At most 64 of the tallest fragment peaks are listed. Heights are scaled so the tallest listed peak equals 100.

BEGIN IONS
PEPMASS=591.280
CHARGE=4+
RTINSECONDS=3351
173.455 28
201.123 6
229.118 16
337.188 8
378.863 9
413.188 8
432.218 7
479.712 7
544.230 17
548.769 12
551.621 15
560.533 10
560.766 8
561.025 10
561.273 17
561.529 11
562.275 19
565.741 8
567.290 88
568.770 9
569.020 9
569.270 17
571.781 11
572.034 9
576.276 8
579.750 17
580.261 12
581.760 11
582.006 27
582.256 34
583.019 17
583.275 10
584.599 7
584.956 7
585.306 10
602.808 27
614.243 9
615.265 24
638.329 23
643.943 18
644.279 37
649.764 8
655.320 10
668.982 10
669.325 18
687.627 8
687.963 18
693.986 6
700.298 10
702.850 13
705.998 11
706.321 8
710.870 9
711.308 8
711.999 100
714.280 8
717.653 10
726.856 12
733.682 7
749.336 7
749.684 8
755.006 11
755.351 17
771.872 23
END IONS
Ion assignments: y10++ (567.290), y11++ (602.808), y12++ (638.329), y13++ (702.850), y18+++ (668.982), y19+++ (711.999), y20+++ (755.006), b2 (229.118), b8++ (479.712), b9++ (544.230), b10++ (579.750), b11++ (615.265), a2 (201.123)
Leading candidate: VEEGREEEEAAPDGAVAEYRR
Posterior probability: 0.90
Intensity explained: 36% | Bonds covered: 7 of 20 | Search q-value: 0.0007 | Organism: Mus musculus

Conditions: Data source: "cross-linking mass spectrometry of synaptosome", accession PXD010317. The sample was taken from Mus musculus. Synaptosomes/microsomes isolated by sucrose-gradient centrifugation, cross-linked with 1 mM DSSO, reduced, alkylated, Lys-C/trypsin digested, SCX fractionated; C18 reversed-phase LC on Orbitrap with CID-MS2-MS3-ETD-MS2 acquisition. Experimental condition: run type: fraction series; strain: C57BL/6; material: cerebellum; extract: synaptosome fraction; treatment: DSSO cross-linking; fraction: SCX fraction 18. Protein cleavage by trypsin. MS2 spectra: CID, acquired on LTQ Orbitrap Elite.